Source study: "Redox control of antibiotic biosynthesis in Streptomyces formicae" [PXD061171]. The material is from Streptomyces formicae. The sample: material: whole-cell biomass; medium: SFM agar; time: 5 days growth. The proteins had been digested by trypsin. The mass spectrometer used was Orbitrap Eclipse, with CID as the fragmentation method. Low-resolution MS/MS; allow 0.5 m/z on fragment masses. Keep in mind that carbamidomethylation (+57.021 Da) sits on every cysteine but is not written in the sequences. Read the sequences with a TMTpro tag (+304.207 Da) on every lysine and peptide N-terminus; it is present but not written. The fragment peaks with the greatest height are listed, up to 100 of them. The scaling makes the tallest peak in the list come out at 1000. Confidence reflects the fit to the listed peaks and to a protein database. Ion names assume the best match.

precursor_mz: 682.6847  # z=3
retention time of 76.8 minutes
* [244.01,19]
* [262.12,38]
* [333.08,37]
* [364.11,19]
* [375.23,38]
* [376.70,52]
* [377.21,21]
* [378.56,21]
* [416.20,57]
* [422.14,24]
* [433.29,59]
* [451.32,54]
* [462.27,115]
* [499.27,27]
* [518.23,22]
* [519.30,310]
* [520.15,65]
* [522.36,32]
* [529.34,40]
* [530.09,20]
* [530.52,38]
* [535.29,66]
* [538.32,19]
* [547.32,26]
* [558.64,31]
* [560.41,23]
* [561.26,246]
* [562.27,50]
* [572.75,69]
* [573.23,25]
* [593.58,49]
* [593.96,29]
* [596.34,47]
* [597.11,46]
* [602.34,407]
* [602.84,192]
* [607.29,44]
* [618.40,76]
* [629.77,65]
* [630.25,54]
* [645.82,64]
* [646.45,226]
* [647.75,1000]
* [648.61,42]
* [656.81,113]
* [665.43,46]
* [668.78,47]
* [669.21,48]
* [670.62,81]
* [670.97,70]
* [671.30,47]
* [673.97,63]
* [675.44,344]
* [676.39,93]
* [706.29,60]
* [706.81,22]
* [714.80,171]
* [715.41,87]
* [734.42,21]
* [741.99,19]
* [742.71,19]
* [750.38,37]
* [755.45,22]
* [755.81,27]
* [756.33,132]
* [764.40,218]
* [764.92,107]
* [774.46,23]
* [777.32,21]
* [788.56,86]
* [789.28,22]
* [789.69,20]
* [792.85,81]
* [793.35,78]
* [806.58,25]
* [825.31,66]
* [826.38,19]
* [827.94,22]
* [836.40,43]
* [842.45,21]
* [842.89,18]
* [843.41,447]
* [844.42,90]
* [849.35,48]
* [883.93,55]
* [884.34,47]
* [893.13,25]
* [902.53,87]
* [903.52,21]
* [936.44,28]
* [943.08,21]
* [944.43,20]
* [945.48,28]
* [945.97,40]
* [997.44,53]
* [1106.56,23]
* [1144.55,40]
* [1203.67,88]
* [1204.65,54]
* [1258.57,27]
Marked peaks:
262.12,y2
375.23,y3
462.27,y4
519.30,y5
618.40,y6
675.44,y7
788.56,y8
902.53,y9
1106.56,y11
1203.67,y12
602.34,y12^2
645.82,y13^2
433.29,b1
596.34,b2
756.33,b3
843.41,b4
997.44,b6
1144.55,b7
1258.57,b8
714.80,b10^2
764.40,b11^2
792.85,b12^2
520.15,y5 13C
676.39,y7 13C
844.42,b4 13C
903.52,y9 13C
1204.65,y12 13C
Peptide: QYCSPGFNLGVGSLSR
Confidence: 99%
Alternative assignments: none found
Bonds covered: 14 of 15
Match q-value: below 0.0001
From protein: Protein containing aminopeptidase domain (KY5_0152c, A0A291Q0F9)
Protein positions: 290-305
Measured neutral mass: 2045.032 Da
Residues whose order the peaks leave open: S15-R16